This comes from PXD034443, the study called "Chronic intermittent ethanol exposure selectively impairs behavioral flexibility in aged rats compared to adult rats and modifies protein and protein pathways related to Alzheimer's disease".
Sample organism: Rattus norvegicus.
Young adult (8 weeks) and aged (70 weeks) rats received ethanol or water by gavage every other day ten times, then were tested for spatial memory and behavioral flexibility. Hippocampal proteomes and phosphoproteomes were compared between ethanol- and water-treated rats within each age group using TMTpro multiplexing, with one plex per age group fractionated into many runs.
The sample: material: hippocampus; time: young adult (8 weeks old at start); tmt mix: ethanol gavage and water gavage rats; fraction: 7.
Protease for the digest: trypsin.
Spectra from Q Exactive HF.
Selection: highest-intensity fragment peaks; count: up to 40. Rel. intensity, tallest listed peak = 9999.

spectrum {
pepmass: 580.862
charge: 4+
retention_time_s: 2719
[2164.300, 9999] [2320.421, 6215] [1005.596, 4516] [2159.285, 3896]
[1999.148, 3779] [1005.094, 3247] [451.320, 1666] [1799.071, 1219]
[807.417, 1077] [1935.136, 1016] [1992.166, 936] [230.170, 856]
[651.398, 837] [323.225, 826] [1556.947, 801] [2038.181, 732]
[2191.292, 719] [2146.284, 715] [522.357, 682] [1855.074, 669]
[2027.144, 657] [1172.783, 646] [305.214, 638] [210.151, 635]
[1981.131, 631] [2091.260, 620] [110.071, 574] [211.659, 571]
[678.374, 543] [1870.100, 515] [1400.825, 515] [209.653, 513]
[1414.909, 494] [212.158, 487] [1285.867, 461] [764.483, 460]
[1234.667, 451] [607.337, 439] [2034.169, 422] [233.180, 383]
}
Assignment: (+304.21)-K(+304.21)K(+304.21)EEELEAK(+304.21)
Certainty: 0.90
Mods: a TMTpro tag on the N-terminus, a TMTpro tag on K1, a TMTpro tag on K2 and a TMTpro tag on K9
Chemical formula: C79[13C]28H182N16[15N]8O30
Theoretical neutral mass: 2319.4156 Da
Cleavages seen: 4 of 8
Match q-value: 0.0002
Measured neutral mass: 2319.419 Da
Residues the ladder does not order: K1-E5
Annotation: [(451.320, "y1"), (522.357, "y2"), (651.398, "y3"), (764.483, "y4"), (1556.947, "b5"), (1799.071, "b7"), (1870.100, "b8"), (2320.421, "prec"), (305.214, "cleaved tag")]